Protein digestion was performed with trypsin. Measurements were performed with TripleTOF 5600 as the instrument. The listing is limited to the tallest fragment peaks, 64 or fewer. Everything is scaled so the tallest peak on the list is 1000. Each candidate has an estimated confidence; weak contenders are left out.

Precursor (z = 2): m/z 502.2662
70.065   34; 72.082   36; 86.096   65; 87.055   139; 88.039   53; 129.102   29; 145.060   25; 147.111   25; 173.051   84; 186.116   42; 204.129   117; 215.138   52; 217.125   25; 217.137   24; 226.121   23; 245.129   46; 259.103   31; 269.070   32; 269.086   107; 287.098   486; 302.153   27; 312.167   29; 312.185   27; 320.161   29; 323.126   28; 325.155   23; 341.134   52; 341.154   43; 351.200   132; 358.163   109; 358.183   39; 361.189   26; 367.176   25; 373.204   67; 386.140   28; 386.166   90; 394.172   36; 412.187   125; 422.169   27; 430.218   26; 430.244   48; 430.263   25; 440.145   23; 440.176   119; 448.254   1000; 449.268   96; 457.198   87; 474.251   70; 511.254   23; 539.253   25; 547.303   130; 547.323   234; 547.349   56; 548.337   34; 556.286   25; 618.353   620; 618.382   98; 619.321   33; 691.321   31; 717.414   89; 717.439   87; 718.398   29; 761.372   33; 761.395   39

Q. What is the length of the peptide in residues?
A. 10 residues.

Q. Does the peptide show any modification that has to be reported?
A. None to report.

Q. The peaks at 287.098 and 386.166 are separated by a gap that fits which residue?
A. The distance between the peaks is 99.068, which fits the residue mass of valine (V), 99.068.

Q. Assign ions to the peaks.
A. 147.11: y1, 204.13: y2, 351.20: y3, 448.25: y4, 547.32: y5, 618.35: y6, 717.44: y7, 173.05: b2, 287.10: b3, 386.17: b4, 457.20: b5, 556.29: b6, 129.10: y1-H2O, 430.24: y4-H2O, 269.09: b3-H2O, 440.18: b5-NH3, 539.25: b6-NH3, 88.04: a1, 145.06: a2, 259.10: a3, 245.13: int PF, 302.15: int PFG, 70.07: Imm-P, 72.08: Imm-V, 87.06: Imm-N

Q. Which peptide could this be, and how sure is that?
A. DGNVAVPFGK
Est. probability: 99%

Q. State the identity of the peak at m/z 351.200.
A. m/z 351.200 is due to y3, that is, the last 3 residues (FGK), charge 1+.

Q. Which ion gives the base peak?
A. The m/z 448.254 peak is y4, meaning the last 4 residues (PFGK), charge 1+.

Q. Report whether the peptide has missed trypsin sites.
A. The peptide contains none.

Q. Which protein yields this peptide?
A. Large ribosomal subunit protein uL1 (rplA, B2G5T2, Limosilactobacillus reuteri), residues 169 to 178.